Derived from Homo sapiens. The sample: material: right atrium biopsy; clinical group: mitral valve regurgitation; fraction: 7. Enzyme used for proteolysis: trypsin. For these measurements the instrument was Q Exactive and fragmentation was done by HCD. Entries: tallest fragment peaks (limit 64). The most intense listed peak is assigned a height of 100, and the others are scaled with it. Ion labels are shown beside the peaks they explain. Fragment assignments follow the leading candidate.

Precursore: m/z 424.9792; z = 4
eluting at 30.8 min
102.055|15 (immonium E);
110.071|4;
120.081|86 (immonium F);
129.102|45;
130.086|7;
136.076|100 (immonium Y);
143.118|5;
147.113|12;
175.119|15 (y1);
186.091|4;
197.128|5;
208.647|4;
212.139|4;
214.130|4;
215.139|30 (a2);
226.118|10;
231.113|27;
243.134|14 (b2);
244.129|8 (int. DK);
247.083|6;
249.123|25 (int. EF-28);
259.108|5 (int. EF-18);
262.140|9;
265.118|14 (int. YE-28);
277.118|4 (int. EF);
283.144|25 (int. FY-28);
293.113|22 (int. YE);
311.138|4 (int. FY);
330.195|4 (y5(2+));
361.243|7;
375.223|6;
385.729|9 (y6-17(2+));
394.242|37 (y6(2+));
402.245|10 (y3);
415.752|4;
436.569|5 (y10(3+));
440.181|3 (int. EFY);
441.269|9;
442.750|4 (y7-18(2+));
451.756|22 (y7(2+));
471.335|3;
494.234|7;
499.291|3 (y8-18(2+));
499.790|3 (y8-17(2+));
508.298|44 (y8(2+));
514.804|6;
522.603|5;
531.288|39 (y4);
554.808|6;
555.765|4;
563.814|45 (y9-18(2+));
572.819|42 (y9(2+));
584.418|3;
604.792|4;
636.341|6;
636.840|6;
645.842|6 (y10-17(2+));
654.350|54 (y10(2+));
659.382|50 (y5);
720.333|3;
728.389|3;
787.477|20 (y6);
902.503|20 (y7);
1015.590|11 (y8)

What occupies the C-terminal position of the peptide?
R = arginine.

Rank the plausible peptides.
IEFYELDKKENIR, probability 99%

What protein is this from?
Phosphomannomutase 2 (PMM2, O15305), residues 142 to 154.

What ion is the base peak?
The signal at m/z 136.076 is annotated immonium Y: the immonium ion of tyrosine.